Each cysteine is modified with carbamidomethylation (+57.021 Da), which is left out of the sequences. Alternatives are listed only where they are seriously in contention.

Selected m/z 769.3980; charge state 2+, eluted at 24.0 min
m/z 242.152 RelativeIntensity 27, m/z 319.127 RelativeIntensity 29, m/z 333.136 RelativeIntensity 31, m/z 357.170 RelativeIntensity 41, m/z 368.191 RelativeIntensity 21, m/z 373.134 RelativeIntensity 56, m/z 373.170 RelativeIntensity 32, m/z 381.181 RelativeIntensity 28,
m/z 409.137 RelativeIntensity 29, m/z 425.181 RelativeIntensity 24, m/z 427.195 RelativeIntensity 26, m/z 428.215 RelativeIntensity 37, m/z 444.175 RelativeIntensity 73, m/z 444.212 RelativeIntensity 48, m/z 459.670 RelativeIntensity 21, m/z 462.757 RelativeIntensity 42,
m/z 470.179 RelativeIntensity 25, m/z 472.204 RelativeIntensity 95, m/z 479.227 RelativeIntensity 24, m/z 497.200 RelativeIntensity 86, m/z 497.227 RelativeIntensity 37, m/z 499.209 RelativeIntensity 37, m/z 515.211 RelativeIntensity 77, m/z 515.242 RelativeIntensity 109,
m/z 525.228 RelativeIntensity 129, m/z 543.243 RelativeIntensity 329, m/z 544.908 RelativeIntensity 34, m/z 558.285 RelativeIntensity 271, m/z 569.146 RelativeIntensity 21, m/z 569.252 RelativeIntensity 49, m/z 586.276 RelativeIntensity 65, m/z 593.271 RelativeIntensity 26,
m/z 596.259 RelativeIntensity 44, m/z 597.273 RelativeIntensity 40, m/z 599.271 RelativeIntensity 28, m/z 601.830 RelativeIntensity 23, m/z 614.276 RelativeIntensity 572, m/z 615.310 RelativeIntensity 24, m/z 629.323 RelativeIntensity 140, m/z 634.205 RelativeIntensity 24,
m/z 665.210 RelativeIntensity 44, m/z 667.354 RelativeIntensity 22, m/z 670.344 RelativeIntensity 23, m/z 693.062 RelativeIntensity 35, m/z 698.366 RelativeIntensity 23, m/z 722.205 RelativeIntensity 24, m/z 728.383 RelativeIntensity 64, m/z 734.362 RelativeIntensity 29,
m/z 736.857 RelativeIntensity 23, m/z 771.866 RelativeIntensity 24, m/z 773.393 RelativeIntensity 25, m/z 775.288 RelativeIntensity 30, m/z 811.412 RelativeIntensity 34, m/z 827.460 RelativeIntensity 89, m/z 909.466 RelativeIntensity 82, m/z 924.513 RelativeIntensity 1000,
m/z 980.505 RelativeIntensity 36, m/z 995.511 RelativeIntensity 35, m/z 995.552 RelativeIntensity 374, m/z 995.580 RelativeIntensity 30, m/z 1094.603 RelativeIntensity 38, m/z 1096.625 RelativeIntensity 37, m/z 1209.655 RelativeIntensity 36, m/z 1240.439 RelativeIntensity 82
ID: AAGEDVAPVVAPAAGDK
Confidence: 99%
Modified residues: none | Calculated mass: 1536.7784 Da | Precursor mass error: +2.0 ppm | Explained intensity: 70% | Backbone bonds with an ion: 9 of 16 | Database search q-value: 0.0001 | Taxon: Caulobacter vibrioides | Measured neutral mass: 1536.781 Da
What each peak is: y6 (558.285) | y7 (629.323) | y8 (728.383) | y9 (827.460) | y10 (924.513) | y10^2 (462.757) | y11 (995.552) | y12 (1094.603) | y13 (1209.655) | y15^2 (698.366) | b5 (444.175) | b6 (543.243) | b7 (614.276) | b10 (909.466) | b11 (980.505) | y4-17 (373.170) | y5-17 (444.212) | b6-18 (525.228) | b7-18 (596.259) | a6 (515.242) | int. AGED (373.134)

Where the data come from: The material is from Caulobacter vibrioides NA1000. Recorded for this sample: strain: NA1000; medium: PYE. Digestion was done with trypsin. The measurements were made on timsTOF Pro.